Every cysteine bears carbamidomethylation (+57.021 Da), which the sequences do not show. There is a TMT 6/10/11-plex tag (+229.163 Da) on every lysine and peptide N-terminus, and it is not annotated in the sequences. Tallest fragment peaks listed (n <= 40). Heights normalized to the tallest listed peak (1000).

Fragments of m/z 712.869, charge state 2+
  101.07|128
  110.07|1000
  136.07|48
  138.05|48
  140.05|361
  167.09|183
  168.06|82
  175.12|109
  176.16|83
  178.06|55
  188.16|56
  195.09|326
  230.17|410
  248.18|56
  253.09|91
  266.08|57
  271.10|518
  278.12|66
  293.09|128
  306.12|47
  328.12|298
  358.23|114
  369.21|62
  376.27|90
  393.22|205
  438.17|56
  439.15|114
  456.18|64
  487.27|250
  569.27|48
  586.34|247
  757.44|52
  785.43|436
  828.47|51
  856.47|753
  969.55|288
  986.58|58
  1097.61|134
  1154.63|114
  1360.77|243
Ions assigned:
y2+ 271.10
y3+ 328.12
y4+ 456.18
y5+ 569.27
b1+ 358.23
b2+ 487.27
b3+ 586.34
b5+ 785.43
b6+ 856.47
b7+ 969.55
b8+ 1097.61
b9+ 1154.63
y2-H2O+ 253.09
y4-H2O+ 438.17
y4-NH3+ 439.15
a5+ 757.44
a6+ 828.47
GH-CO internal 167.09
GH internal 195.09
Q immonium 101.07
H immonium 110.07
whole tag 230.17
Top hit: QEVQAALQGHD (0.99)
Calculated mass: 1423.7258 Da
Matched intensity: 75%
Backbone bonds with an ion: 8 of 10
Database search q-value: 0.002
Neutral mass: 1423.723 Da
Specificity: one end was not made by the enzyme

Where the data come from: Source species: Nematostella vectensis. Recorded for this sample: material: decellularized mesoglea (extracellular matrix). Protein digestion was performed with trypsin. Source instrument: Q Exactive.